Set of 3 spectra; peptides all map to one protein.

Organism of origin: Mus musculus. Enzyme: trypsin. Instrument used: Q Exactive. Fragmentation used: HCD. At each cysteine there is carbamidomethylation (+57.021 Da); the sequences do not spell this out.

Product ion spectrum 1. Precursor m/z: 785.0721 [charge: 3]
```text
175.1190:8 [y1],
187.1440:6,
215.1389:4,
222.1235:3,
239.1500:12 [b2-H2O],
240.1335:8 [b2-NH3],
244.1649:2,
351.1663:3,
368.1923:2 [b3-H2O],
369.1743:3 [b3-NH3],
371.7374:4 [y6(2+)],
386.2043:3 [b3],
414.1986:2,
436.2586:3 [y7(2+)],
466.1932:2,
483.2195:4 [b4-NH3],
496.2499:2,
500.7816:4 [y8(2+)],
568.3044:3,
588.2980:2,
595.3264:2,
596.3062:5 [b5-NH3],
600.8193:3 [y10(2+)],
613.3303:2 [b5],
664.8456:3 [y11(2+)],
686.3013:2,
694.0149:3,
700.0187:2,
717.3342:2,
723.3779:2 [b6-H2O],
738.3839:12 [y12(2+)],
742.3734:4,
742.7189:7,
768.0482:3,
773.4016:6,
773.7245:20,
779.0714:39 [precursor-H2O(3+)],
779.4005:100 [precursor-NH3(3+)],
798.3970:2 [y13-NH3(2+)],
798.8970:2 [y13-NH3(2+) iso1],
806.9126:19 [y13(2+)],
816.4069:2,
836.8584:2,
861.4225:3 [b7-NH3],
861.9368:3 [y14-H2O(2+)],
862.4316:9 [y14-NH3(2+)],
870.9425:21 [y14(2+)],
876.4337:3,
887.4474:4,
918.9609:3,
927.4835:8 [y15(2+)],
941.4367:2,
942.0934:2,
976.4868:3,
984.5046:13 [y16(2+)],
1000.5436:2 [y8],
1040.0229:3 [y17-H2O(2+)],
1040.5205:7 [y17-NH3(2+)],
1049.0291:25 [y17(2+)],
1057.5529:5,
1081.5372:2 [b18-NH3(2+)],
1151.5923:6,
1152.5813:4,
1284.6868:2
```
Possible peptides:
#1 QKENIQHFQAEEEANLLRR	0.99

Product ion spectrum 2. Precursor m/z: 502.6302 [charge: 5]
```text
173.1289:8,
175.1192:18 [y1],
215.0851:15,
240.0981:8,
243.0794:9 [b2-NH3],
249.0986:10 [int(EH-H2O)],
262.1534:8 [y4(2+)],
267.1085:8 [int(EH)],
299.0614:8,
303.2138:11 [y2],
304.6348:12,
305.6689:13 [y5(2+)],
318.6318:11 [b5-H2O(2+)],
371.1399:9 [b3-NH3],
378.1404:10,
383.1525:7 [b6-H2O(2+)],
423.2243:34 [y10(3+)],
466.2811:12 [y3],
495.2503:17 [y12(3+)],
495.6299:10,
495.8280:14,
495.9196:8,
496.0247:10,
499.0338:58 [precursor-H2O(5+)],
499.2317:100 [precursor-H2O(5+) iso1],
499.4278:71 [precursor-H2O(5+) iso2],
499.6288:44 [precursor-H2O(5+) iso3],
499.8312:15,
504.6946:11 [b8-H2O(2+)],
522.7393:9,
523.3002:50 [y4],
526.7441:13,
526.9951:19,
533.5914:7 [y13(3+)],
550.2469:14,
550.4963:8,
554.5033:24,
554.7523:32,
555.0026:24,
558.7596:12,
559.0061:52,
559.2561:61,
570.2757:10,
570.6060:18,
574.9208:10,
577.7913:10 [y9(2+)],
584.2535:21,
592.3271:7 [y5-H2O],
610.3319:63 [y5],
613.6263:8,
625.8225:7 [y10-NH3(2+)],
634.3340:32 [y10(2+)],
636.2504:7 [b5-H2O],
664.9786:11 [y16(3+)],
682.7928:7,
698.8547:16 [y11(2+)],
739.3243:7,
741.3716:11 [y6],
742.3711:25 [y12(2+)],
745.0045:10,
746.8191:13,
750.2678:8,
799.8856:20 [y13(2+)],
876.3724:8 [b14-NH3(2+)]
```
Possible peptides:
#1 QMQEHEQDSELREQMSGYKR	0.99

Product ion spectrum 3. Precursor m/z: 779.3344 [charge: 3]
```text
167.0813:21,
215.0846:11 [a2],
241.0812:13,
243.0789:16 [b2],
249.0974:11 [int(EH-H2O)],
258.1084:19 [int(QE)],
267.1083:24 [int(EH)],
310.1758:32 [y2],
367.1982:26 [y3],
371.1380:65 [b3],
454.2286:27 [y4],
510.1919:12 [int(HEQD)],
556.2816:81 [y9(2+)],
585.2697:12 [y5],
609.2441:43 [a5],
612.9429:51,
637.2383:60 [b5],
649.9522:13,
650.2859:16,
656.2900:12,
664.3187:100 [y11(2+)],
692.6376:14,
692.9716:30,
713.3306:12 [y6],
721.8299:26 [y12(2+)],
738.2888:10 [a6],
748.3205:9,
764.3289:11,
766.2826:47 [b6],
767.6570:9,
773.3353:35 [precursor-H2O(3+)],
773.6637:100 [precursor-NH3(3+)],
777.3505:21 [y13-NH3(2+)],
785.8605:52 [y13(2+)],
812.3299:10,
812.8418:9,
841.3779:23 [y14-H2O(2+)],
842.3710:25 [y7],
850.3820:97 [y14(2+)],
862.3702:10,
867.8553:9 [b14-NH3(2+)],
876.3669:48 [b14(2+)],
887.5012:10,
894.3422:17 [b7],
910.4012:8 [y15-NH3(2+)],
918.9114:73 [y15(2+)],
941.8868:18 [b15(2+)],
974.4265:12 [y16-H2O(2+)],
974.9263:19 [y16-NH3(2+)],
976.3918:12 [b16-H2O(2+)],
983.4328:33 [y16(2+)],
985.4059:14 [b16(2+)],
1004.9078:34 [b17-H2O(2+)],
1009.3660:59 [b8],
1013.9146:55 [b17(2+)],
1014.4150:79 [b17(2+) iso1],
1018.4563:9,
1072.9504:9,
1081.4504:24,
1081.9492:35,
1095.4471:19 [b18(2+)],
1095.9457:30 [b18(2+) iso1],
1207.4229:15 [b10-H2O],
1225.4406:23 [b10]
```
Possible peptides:
#1 [-17.0265]-QMQEHEQDSELREQMSGYK	0.99

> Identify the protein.
Serine/threonine-protein kinase TAO1 (Taok1, Q5F2E8).

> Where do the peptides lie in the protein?
QMQEHEQDSELREQMSGYK (450-468), QMQEHEQDSELREQMSGYKR (450-469), QKENIQHFQAEEEANLLRR (588-606).

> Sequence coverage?
39 out of 1001 residues (4%).